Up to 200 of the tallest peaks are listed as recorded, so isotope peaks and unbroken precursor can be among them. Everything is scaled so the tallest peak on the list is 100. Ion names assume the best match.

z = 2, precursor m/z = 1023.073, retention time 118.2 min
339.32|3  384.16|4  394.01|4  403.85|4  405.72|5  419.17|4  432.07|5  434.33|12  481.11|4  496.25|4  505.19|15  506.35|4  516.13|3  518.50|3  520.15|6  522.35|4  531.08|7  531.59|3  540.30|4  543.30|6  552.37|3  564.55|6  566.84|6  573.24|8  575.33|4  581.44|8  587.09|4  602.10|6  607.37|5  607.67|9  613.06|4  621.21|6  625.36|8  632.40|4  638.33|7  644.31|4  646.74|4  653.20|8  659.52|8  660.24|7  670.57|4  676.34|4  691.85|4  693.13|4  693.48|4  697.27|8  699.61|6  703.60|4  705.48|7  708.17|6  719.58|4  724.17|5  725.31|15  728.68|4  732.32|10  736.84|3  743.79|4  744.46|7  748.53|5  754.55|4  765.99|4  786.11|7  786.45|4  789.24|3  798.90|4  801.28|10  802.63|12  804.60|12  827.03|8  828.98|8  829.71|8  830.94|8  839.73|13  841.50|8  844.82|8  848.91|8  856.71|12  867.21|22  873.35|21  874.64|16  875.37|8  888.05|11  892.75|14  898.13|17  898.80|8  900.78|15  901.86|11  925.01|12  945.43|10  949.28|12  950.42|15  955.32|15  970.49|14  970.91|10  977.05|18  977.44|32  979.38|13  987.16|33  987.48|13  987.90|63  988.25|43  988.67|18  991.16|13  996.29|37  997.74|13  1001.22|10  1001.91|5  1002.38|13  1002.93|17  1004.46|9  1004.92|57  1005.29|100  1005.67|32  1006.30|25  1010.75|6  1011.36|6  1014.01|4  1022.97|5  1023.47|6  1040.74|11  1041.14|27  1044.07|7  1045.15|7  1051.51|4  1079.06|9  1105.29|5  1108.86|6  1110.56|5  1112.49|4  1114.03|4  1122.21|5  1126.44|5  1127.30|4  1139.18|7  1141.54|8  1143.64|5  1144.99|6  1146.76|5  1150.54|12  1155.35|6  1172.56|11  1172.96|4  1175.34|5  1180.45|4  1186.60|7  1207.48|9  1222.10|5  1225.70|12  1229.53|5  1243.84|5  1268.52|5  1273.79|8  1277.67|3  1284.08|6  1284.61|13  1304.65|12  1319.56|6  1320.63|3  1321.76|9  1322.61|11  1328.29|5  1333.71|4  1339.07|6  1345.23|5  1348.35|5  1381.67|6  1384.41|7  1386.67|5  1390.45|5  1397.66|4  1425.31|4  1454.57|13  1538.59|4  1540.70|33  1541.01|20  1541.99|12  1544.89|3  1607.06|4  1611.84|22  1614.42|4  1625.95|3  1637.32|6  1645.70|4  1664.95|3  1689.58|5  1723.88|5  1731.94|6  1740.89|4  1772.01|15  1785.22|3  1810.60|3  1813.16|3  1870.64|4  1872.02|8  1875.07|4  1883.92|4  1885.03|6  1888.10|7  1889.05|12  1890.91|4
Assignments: 575.33: y4, 632.40: y5, 802.63: y7, 1002.38: y9, 1172.56: y11, 1273.79: y12, 1386.67: y13, 1540.70: y15, 1611.84: y16, 434.33: b1, 505.19: b2, 659.52: b4, 873.35: b6, 1772.01: b15, 754.55: b5-H2O, 1225.70: b10-H2O, 744.46: a5, 506.35: b2 isotope
Possible identities:
  (tmtpro)-EAPGLTAVTVGLGWDVR | good, 90%
Neutral mass: 2044.131 Da

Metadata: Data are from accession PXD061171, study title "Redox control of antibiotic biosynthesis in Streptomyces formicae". Material from Streptomyces formicae was analysed. Conditions of this sample: material: whole-cell biomass; medium: SFM agar; time: 5 days growth. The digestion used trypsin. These are CID spectra acquired on Orbitrap Eclipse. Fragment tolerance: 0.5 m/z.